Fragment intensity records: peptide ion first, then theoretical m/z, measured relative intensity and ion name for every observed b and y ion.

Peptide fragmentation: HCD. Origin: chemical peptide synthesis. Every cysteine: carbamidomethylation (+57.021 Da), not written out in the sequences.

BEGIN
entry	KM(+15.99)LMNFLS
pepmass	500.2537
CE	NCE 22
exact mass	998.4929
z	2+
MZ=106.050|INT=7 = y1, MZ=219.134|INT=9 = y2, MZ=317.656|INT=2 = b5^2, MZ=389.222|INT=1 = b3, MZ=391.190|INT=24 = b6^2,
MZ=447.732|INT=11 = b7^2, MZ=520.262|INT=2 = b4, MZ=634.305|INT=21 = b5, MZ=781.374|INT=100 = b6, MZ=894.458|INT=10 = b7
END

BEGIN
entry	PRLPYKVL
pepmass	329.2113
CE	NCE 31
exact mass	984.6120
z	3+
MZ=127.584|INT=4 = b2^2, MZ=132.102|INT=17 = y1, MZ=184.126|INT=6 = b3^2, MZ=231.170|INT=6 = y2, MZ=232.653|INT=2 = b4^2,
MZ=254.161|INT=100 = b2, MZ=310.194|INT=8 = y5^2, MZ=359.265|INT=13 = y3, MZ=367.245|INT=46 = b3, MZ=378.232|INT=3 = b6^2,
MZ=427.766|INT=9 = b7^2, MZ=444.787|INT=3 = y7^2, MZ=464.298|INT=1 = b4, MZ=522.329|INT=6 = y4, MZ=619.381|INT=3 = y5,
MZ=627.361|INT=28 = b5, MZ=755.456|INT=11 = b6
END

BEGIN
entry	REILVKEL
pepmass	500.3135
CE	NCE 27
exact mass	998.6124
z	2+
MZ=132.102|INT=7 = y1, MZ=261.145|INT=10 = y2, MZ=286.151|INT=1 = b2, MZ=370.245|INT=2 = b6^2, MZ=389.239|INT=21 = y3,
MZ=434.766|INT=96 = b7^2, MZ=488.308|INT=2 = y4, MZ=512.319|INT=23 = b4, MZ=611.388|INT=100 = b5, MZ=739.482|INT=75 = b6,
MZ=868.525|INT=4 = b7
END

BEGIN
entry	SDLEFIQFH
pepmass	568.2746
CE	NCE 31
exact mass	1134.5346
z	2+
MZ=156.077|INT=65 = y1, MZ=203.066|INT=59 = b2, MZ=303.145|INT=84 = y2, MZ=316.150|INT=48 = b3, MZ=410.703|INT=8 = y6^2,
MZ=431.204|INT=45 = y3, MZ=445.193|INT=24 = b4, MZ=544.288|INT=52 = y4, MZ=592.261|INT=8 = b5, MZ=691.356|INT=100 = y5,
MZ=820.399|INT=65 = y6, MZ=933.483|INT=19 = y7
END

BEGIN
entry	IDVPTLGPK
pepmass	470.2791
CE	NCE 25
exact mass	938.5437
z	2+
MZ=229.118|INT=49 = b2, MZ=244.166|INT=1 = y2, MZ=301.187|INT=3 = y3, MZ=306.689|INT=7 = y6^2, MZ=328.187|INT=11 = b3,
MZ=356.224|INT=12 = y7^2, MZ=414.271|INT=2 = y4, MZ=515.319|INT=4 = y5, MZ=612.372|INT=100 = y6, MZ=711.440|INT=36 = y7,
MZ=826.467|INT=32 = y8
END

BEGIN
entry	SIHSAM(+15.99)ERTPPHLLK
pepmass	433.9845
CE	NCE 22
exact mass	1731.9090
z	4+
MZ=147.113|INT=6 = y1, MZ=201.123|INT=9 = b2, MZ=260.197|INT=3 = y2, MZ=338.182|INT=8 = b3, MZ=373.281|INT=7 = y3,
MZ=425.214|INT=13 = b4, MZ=436.908|INT=4 = y11^3, MZ=454.219|INT=8 = b12^3, MZ=465.919|INT=26 = y12^3, MZ=491.914|INT=4 = b13^3,
MZ=510.340|INT=3 = y4, MZ=511.605|INT=100 = y13^3, MZ=515.243|INT=3 = b9^2, MZ=529.608|INT=3 = b14^3, MZ=545.822|INT=2 = y9^2,
MZ=612.296|INT=3 = b11^2, MZ=619.340|INT=2 = y10^2, MZ=680.825|INT=1 = b12^2, MZ=698.374|INT=3 = y12^2
END

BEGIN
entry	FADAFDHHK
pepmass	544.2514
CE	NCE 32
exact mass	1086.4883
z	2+
MZ=147.113|INT=14 = y1, MZ=219.113|INT=69 = b2, MZ=284.172|INT=40 = y2, MZ=334.140|INT=66 = b3, MZ=342.167|INT=4 = y5^2,
MZ=377.685|INT=12 = y6^2, MZ=405.177|INT=11 = b4, MZ=421.231|INT=47 = y3, MZ=435.199|INT=26 = y7^2, MZ=470.717|INT=30 = y8^2,
MZ=536.258|INT=20 = y4, MZ=552.245|INT=1 = b5, MZ=667.272|INT=3 = b6, MZ=683.326|INT=40 = y5, MZ=754.363|INT=40 = y6,
MZ=804.331|INT=7 = b7, MZ=869.390|INT=100 = y7, MZ=940.427|INT=40 = y8
END

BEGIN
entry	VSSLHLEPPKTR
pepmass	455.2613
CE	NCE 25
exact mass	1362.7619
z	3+
MZ=175.119|INT=1 = y1, MZ=187.108|INT=9 = b2, MZ=299.687|INT=25 = y5^2, MZ=364.208|INT=1 = y6^2, MZ=383.708|INT=1 = b7^2,
MZ=387.224|INT=4 = b4, MZ=404.262|INT=1 = y3, MZ=420.751|INT=2 = y7^2, MZ=489.280|INT=24 = y8^2, MZ=501.314|INT=6 = y4,
MZ=524.283|INT=2 = b5, MZ=545.822|INT=6 = y9^2, MZ=589.338|INT=43 = y10^2, MZ=598.367|INT=20 = y5, MZ=632.854|INT=100 = y11^2,
MZ=727.410|INT=7 = y6, MZ=766.409|INT=7 = b7, MZ=840.494|INT=5 = y7
END

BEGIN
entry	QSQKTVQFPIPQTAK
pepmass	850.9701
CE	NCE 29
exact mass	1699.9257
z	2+
MZ=147.113|INT=24 = y1, MZ=319.198|INT=19 = y3, MZ=344.156|INT=5 = b3, MZ=544.309|INT=100 = y5, MZ=573.299|INT=8 = b5,
MZ=679.396|INT=7 = y12^2, MZ=743.425|INT=10 = y13^2, MZ=754.446|INT=40 = y7, MZ=901.514|INT=13 = y8, MZ=947.495|INT=7 = b8,
MZ=1029.573|INT=8 = y9, MZ=1128.641|INT=11 = y10, MZ=1157.631|INT=12 = b10, MZ=1229.689|INT=24 = y11, MZ=1357.784|INT=5 = y12
END

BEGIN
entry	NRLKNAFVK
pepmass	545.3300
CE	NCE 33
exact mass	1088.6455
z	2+
MZ=147.113|INT=100 = y1, MZ=246.181|INT=49 = y2, MZ=271.151|INT=16 = b2, MZ=349.209|INT=17 = b6^2, MZ=384.235|INT=12 = b3,
MZ=393.250|INT=10 = y3, MZ=422.743|INT=30 = b7^2, MZ=464.287|INT=7 = y4, MZ=472.277|INT=16 = b8^2, MZ=512.330|INT=17 = b4,
MZ=578.330|INT=8 = y5, MZ=626.373|INT=22 = b5, MZ=697.410|INT=30 = b6, MZ=844.479|INT=64 = b7, MZ=943.547|INT=44 = b8
END

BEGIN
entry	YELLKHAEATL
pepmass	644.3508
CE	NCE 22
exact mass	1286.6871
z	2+
MZ=132.102|INT=3 = y1, MZ=233.150|INT=18 = y2, MZ=293.113|INT=26 = b2, MZ=304.187|INT=7 = y3, MZ=406.197|INT=15 = b3,
MZ=433.229|INT=4 = y4, MZ=492.761|INT=9 = b8^2, MZ=498.298|INT=22 = y9^2, MZ=504.266|INT=2 = y5, MZ=519.281|INT=6 = b4,
MZ=528.280|INT=35 = b9^2, MZ=562.819|INT=3 = y10^2, MZ=578.803|INT=100 = b10^2, MZ=641.325|INT=8 = y6, MZ=647.376|INT=2 = b5,
MZ=769.420|INT=15 = y7, MZ=784.435|INT=2 = b6, MZ=855.472|INT=6 = b7, MZ=882.504|INT=11 = y8, MZ=984.515|INT=14 = b8,
MZ=995.588|INT=16 = y9, MZ=1055.552|INT=16 = b9, MZ=1156.600|INT=2 = b10
END